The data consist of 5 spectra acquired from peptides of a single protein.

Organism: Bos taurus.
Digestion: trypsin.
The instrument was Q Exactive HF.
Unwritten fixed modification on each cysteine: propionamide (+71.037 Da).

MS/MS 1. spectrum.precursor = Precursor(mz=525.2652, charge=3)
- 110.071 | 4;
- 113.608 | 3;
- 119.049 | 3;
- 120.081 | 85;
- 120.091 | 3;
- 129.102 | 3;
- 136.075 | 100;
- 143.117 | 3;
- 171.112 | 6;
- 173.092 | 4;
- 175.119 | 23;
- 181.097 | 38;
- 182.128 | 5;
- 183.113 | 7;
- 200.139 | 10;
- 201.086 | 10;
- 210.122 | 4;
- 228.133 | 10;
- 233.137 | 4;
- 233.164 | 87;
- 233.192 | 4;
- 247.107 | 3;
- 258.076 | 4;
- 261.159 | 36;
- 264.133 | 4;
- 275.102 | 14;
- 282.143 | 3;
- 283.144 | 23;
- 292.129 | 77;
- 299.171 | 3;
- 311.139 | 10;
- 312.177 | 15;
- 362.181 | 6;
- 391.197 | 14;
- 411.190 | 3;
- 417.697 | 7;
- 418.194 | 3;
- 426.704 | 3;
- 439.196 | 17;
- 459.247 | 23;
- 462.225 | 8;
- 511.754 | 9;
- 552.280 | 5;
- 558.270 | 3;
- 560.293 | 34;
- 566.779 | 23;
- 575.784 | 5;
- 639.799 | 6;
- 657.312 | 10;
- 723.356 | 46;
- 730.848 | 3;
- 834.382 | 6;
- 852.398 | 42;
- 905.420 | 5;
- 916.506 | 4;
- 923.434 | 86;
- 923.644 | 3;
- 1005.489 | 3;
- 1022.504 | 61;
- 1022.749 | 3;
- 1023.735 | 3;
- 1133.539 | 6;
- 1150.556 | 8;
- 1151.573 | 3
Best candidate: IFYQVAEYTFHR, very strong
Peak annotations:
175.119	y1
312.177	y2
459.247	y3
560.293	y4
723.356	y5
362.181	y5²⁺
852.398	y6
426.704	y6²⁺
923.434	y7
462.225	y7²⁺
1022.504	y8
511.754	y8²⁺
1150.556	y9
575.784	y9²⁺
657.312	y10²⁺
730.848	y11²⁺
261.159	b2
552.280	b4
834.382	y6-H2O
417.697	y6-H2O²⁺
418.194	y6-NH3²⁺
905.420	y7-H2O
1133.539	y9-NH3
566.779	y9-H2O²⁺
233.164	a2
143.117	int(VA-CO)
171.112	int(VA)
173.092	int(AE-CO)
200.139	int(QV-CO)
201.086	int(AE)
228.133	int(QV)
264.133	int(YQ-CO)
283.144	int(FY-CO)
292.129	int(YQ)
299.171	int(QVA)
311.139	int(FY)
391.197	int(YQV)
439.196	int(FYQ)
110.071	immonium H
120.081	immonium F
136.075	immonium Y

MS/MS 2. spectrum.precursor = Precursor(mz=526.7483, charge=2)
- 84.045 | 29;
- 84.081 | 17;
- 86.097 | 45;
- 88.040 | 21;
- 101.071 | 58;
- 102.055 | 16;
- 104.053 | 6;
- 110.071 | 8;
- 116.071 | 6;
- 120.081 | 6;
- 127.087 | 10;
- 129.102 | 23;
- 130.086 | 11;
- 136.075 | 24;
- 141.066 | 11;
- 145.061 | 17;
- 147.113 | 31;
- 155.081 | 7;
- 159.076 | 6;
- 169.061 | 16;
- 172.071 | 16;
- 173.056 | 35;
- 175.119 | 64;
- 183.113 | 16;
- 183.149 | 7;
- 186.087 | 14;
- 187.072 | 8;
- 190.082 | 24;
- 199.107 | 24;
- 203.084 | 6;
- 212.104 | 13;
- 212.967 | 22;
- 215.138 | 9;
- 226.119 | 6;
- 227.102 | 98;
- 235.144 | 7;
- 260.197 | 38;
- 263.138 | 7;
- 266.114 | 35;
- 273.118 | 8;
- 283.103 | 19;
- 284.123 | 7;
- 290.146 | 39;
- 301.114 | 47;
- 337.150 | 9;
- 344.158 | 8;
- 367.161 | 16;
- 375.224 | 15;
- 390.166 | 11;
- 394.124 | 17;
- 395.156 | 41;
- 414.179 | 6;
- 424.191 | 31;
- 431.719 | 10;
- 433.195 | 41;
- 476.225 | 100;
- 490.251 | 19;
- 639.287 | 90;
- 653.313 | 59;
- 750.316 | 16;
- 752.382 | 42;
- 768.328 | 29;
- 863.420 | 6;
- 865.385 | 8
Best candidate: DGQVYDDLK, very strong
Peak annotations:
147.113	y1
260.197	y2
375.224	y3
490.251	y4
653.313	y5
752.382	y6
173.056	b2
301.114	b3
129.102	y1-H2O
130.086	y1-NH3
863.420	y7-NH3
431.719	y7-H2O²⁺
283.103	b3-H2O
88.040	a1
145.061	a2
273.118	a3
394.124	int(YDD)
84.045	immonium Q-NH3
84.081	immonium K-NH3
86.097	immonium L/I
101.071	immonium Q
136.075	immonium Y
Probable second peptide in the scan: EGPEYWDR [z=2] - y1 175.119, b2 187.072, b3 284.123, y2 290.146, y3 476.225, y4 639.287, y5 768.328, y6 865.385

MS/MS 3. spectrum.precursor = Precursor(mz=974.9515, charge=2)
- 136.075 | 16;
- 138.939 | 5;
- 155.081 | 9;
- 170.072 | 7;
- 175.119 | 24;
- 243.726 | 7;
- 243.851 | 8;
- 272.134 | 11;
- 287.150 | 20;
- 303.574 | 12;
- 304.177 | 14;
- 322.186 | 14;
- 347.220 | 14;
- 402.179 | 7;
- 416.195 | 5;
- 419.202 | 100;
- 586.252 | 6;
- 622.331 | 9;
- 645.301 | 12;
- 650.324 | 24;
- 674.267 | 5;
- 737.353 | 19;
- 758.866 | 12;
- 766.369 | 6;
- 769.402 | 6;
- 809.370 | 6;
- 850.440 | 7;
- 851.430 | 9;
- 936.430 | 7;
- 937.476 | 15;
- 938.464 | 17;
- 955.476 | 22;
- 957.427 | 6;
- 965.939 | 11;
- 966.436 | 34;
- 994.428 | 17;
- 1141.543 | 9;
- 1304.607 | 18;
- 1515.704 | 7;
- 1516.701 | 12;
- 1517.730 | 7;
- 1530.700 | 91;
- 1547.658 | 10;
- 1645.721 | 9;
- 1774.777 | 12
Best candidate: FRDPEYGEWFGYLNR, very strong
Peak annotations:
175.119	y1
622.331	y5
769.402	y6
955.476	y7
1141.543	y9
1304.607	y10
1530.700	y12
1645.721	y13
304.177	b2
419.202	b3
645.301	b5
994.428	b8
1547.658	b12
1774.777	b14
272.134	y2-NH3
287.150	b2-NH3
402.179	b3-NH3
965.939	parent-H2O²⁺
966.436	parent-NH3²⁺
136.075	immonium Y
Probable second peptide in the scan: TTSGYAGGLTSSYGTPGFNYSLSPGSFSR [z=3] - y6 650.324, y7 737.353, y8 850.440, y9 937.476

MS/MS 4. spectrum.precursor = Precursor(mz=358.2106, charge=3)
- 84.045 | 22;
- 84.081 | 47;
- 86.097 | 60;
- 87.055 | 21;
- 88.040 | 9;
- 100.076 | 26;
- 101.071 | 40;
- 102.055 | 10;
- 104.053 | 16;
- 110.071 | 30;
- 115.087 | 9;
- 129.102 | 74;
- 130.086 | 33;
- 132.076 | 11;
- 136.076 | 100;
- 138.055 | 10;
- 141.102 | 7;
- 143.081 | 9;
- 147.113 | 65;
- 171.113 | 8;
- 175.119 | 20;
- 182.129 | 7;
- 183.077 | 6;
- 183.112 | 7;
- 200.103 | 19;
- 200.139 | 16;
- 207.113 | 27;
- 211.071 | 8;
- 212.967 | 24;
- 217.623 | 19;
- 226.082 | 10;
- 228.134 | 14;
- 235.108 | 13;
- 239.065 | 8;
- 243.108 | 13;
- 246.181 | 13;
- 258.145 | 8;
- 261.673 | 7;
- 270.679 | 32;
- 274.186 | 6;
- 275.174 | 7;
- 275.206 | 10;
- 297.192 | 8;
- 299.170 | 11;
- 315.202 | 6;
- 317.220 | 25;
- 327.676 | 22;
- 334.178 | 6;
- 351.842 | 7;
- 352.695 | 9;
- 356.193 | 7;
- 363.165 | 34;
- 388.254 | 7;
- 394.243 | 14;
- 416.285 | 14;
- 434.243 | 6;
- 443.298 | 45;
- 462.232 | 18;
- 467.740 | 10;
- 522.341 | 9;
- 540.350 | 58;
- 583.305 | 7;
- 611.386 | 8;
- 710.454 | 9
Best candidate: YAQVAPPAKK, very strong
Peak annotations:
147.113	y1
275.206	y2
443.298	y4
540.350	y5
270.679	y5²⁺
611.386	y6
710.454	y7
235.108	b2
363.165	b3
462.232	b4
129.102	y1-H2O
130.086	y1-NH3
207.113	a2
297.192	int(PAK)
299.170	int(AQV)
394.243	int(PPAK)
84.045	immonium Q-NH3
84.081	immonium K-NH3
101.071	immonium Q
136.076	immonium Y

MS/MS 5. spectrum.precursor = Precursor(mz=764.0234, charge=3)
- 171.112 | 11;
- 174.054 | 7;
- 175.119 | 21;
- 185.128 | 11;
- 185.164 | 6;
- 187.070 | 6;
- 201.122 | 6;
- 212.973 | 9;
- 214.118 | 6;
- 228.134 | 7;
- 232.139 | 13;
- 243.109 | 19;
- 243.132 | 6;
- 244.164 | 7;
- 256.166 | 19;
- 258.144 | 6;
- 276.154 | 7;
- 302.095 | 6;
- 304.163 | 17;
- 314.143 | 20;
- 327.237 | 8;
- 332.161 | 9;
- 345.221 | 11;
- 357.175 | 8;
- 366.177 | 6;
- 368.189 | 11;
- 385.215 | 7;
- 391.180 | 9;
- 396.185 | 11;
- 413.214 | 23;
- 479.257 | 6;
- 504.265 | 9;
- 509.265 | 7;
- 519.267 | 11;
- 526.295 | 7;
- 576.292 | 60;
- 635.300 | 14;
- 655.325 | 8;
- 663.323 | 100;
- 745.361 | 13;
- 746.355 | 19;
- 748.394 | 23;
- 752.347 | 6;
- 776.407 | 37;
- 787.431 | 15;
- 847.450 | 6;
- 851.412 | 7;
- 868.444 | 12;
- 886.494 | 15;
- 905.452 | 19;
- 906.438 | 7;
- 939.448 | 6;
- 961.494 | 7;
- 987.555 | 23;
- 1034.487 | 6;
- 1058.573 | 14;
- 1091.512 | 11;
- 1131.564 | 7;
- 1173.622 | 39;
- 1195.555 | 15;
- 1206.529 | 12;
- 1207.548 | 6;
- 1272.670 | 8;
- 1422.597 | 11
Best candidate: GGQAVLENVSEDGEELSGCLGR, very strong
Peak annotations:
175.119	y1
232.139	y2
345.221	y3
519.267	y4
576.292	y5
663.323	y6
332.161	y6²⁺
776.407	y7
905.452	y8
1034.487	y9
1091.512	y10
1206.529	y11
1422.597	y13
939.448	y17²⁺
243.109	b3
314.143	b4
413.214	b5
526.295	b6
655.325	b7
868.444	b9
396.185	b5-NH3
509.265	b6-NH3
752.347	b8-NH3
851.412	b9-NH3
385.215	a5
171.112	int(AV)
187.070	int(GE)
201.122	int(LS)
214.118	int(NV)
243.132	int(LE)
258.144	int(LSG)
302.095	int(EDG)
357.175	int(LEN)

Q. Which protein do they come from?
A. N-acylglucosamine 2-epimerase (RENBP, Q2KIS1).

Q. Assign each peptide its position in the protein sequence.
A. DGQVYDDLK (45-53), YAQVAPPAKK (94-103), GGQAVLENVSEDGEELSGCLGR (221-242), IFYQVAEYTFHR (338-349), FRDPEYGEWFGYLNR (350-364).

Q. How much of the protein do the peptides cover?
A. 16% of the sequence (68 out of 422 residues).